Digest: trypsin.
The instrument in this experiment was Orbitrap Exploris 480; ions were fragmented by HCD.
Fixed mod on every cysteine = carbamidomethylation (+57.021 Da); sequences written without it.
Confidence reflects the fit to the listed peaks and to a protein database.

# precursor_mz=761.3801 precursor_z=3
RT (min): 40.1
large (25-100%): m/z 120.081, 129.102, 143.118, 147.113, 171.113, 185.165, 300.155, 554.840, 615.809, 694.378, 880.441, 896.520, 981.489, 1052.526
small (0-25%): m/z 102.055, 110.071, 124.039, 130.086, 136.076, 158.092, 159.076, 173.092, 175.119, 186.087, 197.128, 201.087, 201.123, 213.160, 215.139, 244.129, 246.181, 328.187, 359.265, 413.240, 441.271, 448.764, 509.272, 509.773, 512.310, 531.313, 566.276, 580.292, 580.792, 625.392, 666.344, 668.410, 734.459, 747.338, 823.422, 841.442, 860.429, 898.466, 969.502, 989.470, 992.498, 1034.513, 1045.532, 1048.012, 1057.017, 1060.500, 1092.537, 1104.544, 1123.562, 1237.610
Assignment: VAELDKGQGFNAATGEYGDLVK
Estimated probability: 99%
Elemental formula: C100H156N26O35
Calculated monoisotopic mass: 2281.1226 Da
Error: -1.8 ppm
Matched intensity: 74%
Bond coverage: 16 of 21
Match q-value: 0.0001
Protein match: Chaperonin GroEL (groL, A0A2A2UAE4)
Location: 469-490
Precursor neutral mass: 2281.118 Da
Fragment matches: 102.055 = E immonium | 120.081 = F immonium | 129.102 = y1-H2O | 130.086 = y1-NH3 | 136.076 = Y immonium | 143.118 = a2 | 147.113 = y1 | 158.092 = internal-GQ-CO | 159.076 = internal-TG | 171.113 = b2 | 173.092 = internal-AT | 185.165 = internal-LV-CO | 186.087 = internal-GQ | 201.087 = internal-AE | 213.160 = internal-LV | 244.129 = internal-DK | 246.181 = y2 | 300.155 = b3 | 328.187 = internal-DLV | 359.265 = y3 | 413.240 = b4 | 531.313 = y5 | 580.292 = b11 2+ | 580.792 = b11 2+ iso1 | 615.809 = b12 2+ | 694.378 = y6 | 823.422 = y7 | 841.442 = b8 | 880.441 = y8 | 898.466 = b9 | 981.489 = y9 | 1034.513 = y10-H2O | 1045.532 = b10 | 1048.012 = y20-NH3 2+ | 1052.526 = y10 | 1123.562 = y11 | 1237.610 = y12